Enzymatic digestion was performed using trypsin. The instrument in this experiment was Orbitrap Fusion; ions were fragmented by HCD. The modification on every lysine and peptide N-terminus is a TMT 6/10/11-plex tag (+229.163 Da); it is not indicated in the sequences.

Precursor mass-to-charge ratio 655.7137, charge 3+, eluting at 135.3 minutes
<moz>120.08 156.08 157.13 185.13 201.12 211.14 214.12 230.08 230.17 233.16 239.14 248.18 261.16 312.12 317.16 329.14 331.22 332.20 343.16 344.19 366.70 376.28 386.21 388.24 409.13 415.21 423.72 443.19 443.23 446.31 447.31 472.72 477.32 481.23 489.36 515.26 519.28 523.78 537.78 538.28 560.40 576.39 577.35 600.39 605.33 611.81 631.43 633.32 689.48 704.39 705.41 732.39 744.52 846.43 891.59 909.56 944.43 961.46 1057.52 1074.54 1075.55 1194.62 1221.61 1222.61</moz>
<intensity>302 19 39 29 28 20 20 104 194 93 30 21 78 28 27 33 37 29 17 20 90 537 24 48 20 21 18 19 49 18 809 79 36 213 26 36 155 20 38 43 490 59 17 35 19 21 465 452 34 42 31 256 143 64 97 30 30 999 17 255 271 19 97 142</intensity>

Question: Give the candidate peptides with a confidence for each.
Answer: TGMNVNDIFLAIAK, 0.99

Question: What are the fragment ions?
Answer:
376.28,y1
447.31,y2
560.40,y3
631.43,y4
744.52,y5
891.59,y6
331.22,b1
388.24,b2
519.28,b3
633.32,b4
732.39,b5
846.43,b6
961.46,b7
1074.54,b8
1221.61,b9
944.43,b7-NH3
1057.52,b8-NH3
605.33,a4
704.39,a5
157.13,internal LA-CO
185.13,internal LA
214.12,internal NV
230.08,internal ND
233.16,internal IF-CO
261.16,internal IF
329.14,internal VND
332.20,internal FLA
343.16,internal NDI
443.19,internal NVND
120.08,immonium F
230.17,intact tag
1075.55,b8 M+1
1222.61,b9 M+1

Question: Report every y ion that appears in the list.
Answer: y1, y2, y3, y4, y5 and y6.

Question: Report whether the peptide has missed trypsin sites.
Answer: No, none.